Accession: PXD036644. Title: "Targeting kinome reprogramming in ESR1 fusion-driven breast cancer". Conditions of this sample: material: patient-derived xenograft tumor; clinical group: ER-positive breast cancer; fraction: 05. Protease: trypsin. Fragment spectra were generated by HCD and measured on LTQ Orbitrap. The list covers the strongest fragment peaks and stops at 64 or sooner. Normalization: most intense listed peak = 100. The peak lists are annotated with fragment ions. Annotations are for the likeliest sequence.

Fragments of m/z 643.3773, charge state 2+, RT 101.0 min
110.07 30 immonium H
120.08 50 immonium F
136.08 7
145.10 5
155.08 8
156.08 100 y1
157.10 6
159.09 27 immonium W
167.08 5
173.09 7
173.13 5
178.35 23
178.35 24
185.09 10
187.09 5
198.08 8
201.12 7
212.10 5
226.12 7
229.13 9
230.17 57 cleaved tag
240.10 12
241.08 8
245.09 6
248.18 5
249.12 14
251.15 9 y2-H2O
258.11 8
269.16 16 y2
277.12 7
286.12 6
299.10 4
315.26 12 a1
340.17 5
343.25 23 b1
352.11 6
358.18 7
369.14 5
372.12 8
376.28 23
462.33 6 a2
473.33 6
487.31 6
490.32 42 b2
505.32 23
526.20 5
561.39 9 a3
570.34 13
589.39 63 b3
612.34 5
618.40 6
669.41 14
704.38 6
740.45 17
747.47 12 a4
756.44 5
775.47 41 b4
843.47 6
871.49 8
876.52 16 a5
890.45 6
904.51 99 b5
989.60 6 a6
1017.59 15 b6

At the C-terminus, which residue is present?
The residue is histidine (H).

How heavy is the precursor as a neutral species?
First m/z − 1.00728, then × 2: 1284.740 Da.

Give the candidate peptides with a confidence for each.
[TMT6plex]-LFVWEILH, 99%

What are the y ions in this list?
y1 and y2.

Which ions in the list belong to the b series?
b1, b2, b3, b4, b5 and b6.